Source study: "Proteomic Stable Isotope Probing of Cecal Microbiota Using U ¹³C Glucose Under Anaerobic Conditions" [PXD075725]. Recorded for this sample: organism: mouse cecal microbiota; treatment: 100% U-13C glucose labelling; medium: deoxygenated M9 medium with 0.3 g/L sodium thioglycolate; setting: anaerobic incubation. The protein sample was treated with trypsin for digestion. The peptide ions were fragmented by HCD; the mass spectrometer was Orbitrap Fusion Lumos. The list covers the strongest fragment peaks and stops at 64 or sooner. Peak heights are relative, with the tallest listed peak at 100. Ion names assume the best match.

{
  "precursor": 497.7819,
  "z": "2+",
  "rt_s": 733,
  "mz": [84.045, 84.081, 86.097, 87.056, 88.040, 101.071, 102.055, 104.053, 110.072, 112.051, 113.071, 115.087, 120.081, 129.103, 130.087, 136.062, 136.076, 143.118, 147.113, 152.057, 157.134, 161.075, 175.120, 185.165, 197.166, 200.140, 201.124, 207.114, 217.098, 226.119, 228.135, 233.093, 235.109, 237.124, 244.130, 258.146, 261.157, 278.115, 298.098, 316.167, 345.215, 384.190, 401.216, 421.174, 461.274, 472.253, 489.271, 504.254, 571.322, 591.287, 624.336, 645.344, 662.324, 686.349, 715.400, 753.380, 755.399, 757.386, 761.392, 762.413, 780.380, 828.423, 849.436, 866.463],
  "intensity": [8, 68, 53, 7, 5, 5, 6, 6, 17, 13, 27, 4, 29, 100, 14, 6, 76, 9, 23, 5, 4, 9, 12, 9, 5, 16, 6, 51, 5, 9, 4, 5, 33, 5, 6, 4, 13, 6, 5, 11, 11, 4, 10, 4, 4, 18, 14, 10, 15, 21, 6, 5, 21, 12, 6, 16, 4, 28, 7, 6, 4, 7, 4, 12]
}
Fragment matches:
y1-H2O+	129.103
immonium Y	136.076
immonium K-NH3	84.081
immonium L/I	86.097
y1+	147.113
y6+	753.380
parent-NH3++	489.271
y1-NH3+	130.087
y2+	261.157
y7+	866.463
immonium E-H2O	84.045
immonium N	87.056
y5+	624.336
y2-NH3+	244.130
immonium E	102.055
y7-NH3+	849.436
y4+	461.274
Peptide call: KLEYSINK (99%)
Chemical formula: C45H75N11O14 | Theoretical neutral mass: 993.5495 Da | Bonds covered: 6 of 7 | Order not fixed by the main ion series: S5-I6
Probably mixed in: YAADVAPER [z=2] - y1+ 175.120, b2+ 235.109, y3+ 401.216, b4+ 421.174, y4+ 472.253, y5+ 571.322, y6+ 686.349, y7+ 757.386, y8+ 828.423